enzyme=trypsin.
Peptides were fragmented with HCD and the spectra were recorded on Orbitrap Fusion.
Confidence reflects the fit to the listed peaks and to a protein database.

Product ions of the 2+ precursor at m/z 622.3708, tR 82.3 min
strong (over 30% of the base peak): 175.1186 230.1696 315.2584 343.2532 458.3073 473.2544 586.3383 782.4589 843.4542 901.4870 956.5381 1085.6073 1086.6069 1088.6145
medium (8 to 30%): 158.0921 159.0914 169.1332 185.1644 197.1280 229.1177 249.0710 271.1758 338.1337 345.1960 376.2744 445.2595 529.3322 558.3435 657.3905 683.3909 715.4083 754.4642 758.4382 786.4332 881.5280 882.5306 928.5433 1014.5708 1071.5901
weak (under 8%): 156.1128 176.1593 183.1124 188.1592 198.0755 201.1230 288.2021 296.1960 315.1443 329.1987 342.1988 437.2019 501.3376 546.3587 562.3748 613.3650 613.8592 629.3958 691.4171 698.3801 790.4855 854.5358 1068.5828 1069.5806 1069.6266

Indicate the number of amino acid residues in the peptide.
Residues: 8.

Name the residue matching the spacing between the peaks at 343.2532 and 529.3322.
Gap of 186.0790 observed, consistent with residue mass 186.0793 for tryptophan (W).

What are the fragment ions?
y1 +R 175.1186, y2 +L 288.2021, y4 +GI 458.3073, y6 +QE 715.4083, y7 +W 901.4870, b1 +(tmt)-L 343.2532, b2 +W 529.3322, b3 +Q 657.3905, b4 +E 786.4332, b5 +G 843.4542, b6 +I 956.5381, b7 +L 1069.6266, y1-NH3 158.0921, y2-NH3 271.1758, y6-NH3 698.3801, a1 315.2584, a2 501.3376, a3 629.3958, a4 758.4382, a6 928.5433, prec-H2O 2+ 613.3650, prec-NH3 2+ 613.8592, W immonium 159.0914, tag ion 230.1696

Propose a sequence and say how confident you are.
* (tmt)-LWQEGILR - 99%

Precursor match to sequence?
The calculated m/z is 622.3716, so the error is -1.4 ppm.

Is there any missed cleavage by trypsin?
No missed sites.

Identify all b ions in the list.
b1, b2, b3, b4, b5, b6 and b7.

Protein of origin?
Pyridoxal-dependent decarboxylase domain-containing protein 1 (Dmel\CG1486, Q9VRG8), residues 691 to 698.